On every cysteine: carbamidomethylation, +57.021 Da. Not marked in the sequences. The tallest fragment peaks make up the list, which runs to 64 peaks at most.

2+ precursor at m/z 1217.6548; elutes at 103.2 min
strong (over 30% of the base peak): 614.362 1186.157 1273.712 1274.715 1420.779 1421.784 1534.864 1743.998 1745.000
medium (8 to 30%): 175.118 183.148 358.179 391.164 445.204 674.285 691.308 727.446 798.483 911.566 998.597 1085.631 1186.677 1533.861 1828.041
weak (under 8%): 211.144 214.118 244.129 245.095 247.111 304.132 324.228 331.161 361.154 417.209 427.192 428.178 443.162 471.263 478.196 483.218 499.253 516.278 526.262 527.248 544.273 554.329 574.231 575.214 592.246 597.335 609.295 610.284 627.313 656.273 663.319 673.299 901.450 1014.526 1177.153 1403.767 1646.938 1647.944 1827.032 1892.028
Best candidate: VNSSGVM[+15.9949]PIIFSTSSLALPGTLAR - 99%
Modified residues: oxidation on M7
Molecular formula: C107H180N28O34S
Monoisotopic mass: 2433.2937 Da
Mass error: +0.5 ppm
Intensity explained: 77%
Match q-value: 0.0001
Precursor neutral mass: 2433.295 Da
Order taken from the database: V1-N2, S3-G5, P19-A23
Identified fragments: 614.362 is y6, 1421.784 is y14 iso1, 1420.779 is y14, 1534.864 is y15 iso1, 1743.998 is y17, 1274.715 is y13 iso1, 1273.712 is y13, 1533.861 is y15, 727.446 is y7, 798.483 is y8, 1085.631 is y11, 1186.677 is y12, 998.597 is y10, 175.118 is y1, 674.285 is b7-NH3, 691.308 is b7, 445.204 is b5, 358.179 is int M[+15.9949]PI, 391.164 is int SGVM[+15.9949], 183.148 is int PI-CO, 911.566 is y9, 304.132 is int GVM[+15.9949], 1647.944 is y16 iso1, 527.248 is b6-NH3, 544.273 is b6, 428.178 is b5-NH3, 627.313 is b7-CH4SO, 597.335 is y6-NH3, 324.228 is int PII, 471.263 is int M[+15.9949]PII, 673.299 is b7-H2O, 1827.032 is y18-CH4SO, 211.144 is int PI, 901.450 is b9, 516.278 is a6, 244.129 is int SGV, 245.095 is int M[+15.9949]P, 1014.526 is b10, 331.161 is int SSGV, 247.111 is int VM[+15.9949], 417.209 is a5, 1646.938 is y16, 427.192 is b5-H2O, 526.262 is b6-H2O, 214.118 is b2

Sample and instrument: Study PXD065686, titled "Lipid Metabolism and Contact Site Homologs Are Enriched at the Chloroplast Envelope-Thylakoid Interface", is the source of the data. This one is from Lathyrus oleraceus. Conditions of this sample: material: chloroplast membrane fraction; extract: sucrose gradient membrane fraction, in-gel tryptic digest. The proteins had been digested by trypsin. The experiment used Orbitrap Eclipse as its mass spectrometer.